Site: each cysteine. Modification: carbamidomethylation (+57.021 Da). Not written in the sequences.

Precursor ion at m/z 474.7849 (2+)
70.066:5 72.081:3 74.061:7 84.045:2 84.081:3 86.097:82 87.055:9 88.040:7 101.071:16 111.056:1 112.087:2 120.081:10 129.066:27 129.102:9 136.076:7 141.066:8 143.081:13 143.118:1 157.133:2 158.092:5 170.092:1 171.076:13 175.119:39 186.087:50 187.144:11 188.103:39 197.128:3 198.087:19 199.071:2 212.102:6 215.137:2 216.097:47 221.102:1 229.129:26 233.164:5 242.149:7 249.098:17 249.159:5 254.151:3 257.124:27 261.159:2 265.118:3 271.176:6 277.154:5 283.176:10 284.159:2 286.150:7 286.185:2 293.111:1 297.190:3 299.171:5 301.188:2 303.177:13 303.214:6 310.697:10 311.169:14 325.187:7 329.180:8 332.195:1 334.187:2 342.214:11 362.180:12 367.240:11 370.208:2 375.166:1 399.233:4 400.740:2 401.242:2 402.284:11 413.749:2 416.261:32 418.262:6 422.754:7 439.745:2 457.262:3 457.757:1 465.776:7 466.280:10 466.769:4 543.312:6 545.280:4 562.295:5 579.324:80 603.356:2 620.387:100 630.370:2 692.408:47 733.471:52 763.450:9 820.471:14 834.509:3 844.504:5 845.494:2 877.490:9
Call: NTLFAVKR
Conf.: near certain, 99%
Could also be: none in contention
Mods: none
Bond coverage: 5 of 7
Observed mass: 947.555 Da
Residues whose order the peaks leave open: N1-T2, F4-A5
Fragment assignments: y1 at 175.12; y2 at 303.21; y3 at 402.28; y5 at 620.39; y5++ at 310.70; y6 at 733.47; y6++ at 367.24; b2 at 216.10; b3 at 329.18; y1-NH3 at 158.09; y2-NH3 at 286.19; y5-NH3 at 603.36; b2-H2O at 198.09; b2-NH3 at 199.07; b3-H2O at 311.17; a1 at 87.06; a2 at 188.10; a3 at 301.19; precursor-H2O++ at 465.78; internal TL-CO at 187.14; internal TL-H2O at 197.13; internal TL at 215.14; internal LF-CO at 233.16; internal LF at 261.16; internal LFA at 332.20; V immonium at 72.08; T immonium at 74.06; K-NH3 immonium at 84.08; L/I immonium at 86.10; R-NH3 immonium at 112.09; F immonium at 120.08
Another precursor seems to contribute: AGGALYLQR/2 at m/z 474.77, with b2 at 129.07; b3 at 186.09; b4 at 257.12; y2 at 303.18; b5 at 370.21; y3 at 416.26; y4 at 579.32; y5 at 692.41; y6 at 763.45; y7 at 820.47; y8 at 877.49

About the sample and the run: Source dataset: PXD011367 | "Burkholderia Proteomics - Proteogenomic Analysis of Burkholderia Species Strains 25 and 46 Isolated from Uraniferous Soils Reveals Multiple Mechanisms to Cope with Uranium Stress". Origin (species): Burkholderia sp. H5.7(2011). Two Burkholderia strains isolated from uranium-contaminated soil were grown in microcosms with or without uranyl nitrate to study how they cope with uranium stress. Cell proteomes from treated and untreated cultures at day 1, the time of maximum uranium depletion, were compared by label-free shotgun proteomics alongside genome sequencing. Recorded for this sample: strain: SRS-46; genome: SAMN08567954; material: cells; treatment: untreated (no uranium); dose: 0 µM uranium; time: 1 day; medium: 4 M medium with 0.04% yeast extract. The digestion used trypsin. The peptides were measured on Q Exactive.